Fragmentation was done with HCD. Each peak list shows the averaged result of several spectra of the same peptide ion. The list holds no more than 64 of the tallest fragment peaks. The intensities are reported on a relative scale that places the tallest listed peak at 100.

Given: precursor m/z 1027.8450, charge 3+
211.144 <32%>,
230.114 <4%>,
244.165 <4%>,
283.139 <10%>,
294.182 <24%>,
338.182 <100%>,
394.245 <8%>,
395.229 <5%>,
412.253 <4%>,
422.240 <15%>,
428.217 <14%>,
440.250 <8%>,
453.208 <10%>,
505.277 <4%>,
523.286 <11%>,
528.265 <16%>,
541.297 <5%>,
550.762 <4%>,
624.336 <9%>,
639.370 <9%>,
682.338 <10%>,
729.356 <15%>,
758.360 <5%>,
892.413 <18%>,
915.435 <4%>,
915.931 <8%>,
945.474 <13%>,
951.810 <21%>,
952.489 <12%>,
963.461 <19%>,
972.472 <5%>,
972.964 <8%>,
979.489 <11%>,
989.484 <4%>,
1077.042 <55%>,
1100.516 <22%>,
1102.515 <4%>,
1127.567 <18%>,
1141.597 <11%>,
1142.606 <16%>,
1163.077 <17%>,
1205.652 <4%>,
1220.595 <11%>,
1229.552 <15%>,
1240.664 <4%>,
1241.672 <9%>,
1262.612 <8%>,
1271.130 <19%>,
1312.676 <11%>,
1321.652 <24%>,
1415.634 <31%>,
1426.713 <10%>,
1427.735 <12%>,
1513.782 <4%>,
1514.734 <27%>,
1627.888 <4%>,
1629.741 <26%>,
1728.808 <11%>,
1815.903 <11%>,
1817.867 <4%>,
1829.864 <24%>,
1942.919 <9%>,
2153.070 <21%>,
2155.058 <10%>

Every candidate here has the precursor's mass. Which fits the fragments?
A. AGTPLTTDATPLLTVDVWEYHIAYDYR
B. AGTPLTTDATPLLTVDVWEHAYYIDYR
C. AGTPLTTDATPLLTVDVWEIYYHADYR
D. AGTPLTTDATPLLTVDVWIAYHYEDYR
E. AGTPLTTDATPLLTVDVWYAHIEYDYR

B
Ion types: b and y; matched: 24 for A, 26 for B, 23 for C, 21 for D and 21 for E.

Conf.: 99%
Identified fragments: y2 = 338.182; y17++ = 1077.042; internal PL = 211.144; y10 = 1415.634; y11 = 1514.734; y12 = 1629.741; y14 = 1829.864; y22++ = 1321.652; y8 = 1100.516; y17 = 2153.070; y7 = 963.461; y21++ = 1271.130; y6 = 892.413; y18++ = 1127.567; y19++ = 1163.077; internal PLTTD = 528.265; b5-H2O = 422.240; y5 = 729.356; y9 = 1229.552; y20++ = 1220.595; y13 = 1728.808; b6-H2O = 523.286; y3 = 453.208; y24++ = 1426.713; b7-H2O = 624.336; y15 = 1942.919; internal PLLTVD = 639.370; y21-NH3++ = 1262.612; y14++ isotope = 915.931; b5 = 440.250; b6 = 541.297; y14++ = 915.435; b3 = 230.114; a5 = 412.253; y8++ = 550.762